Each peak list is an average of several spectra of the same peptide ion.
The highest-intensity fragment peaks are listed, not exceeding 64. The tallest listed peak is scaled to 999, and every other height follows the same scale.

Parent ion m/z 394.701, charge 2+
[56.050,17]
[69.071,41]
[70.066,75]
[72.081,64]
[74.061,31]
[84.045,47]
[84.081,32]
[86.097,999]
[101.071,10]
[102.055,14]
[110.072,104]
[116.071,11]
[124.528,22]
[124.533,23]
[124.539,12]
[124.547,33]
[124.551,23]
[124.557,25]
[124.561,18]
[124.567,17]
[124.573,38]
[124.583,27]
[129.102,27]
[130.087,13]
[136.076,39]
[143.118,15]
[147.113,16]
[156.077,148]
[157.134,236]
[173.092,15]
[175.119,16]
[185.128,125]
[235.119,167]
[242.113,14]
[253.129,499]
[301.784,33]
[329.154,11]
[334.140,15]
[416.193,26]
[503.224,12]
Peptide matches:
  IATSYPH (confidence 99%)
Chemical formula: C36H53N9O11 | Calculated mass: 787.3865 Da | Explained intensity: 80% | Protein's organism: Escherichia coli
Fragment assignments: immonium P 70.07 | immonium T 74.06 | immonium L/I 86.10 | immonium H 110.07 | immonium Y 136.08 | y1 156.08 | a2 157.13 | AT internal 173.09 | b2 185.13 | y2-H2O 235.12 | y2 253.13 | y6-H2O++ 329.15 | y3 416.19 | y4 503.22

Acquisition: The sample derives from Escherichia coli. Fragmentation used: HCD.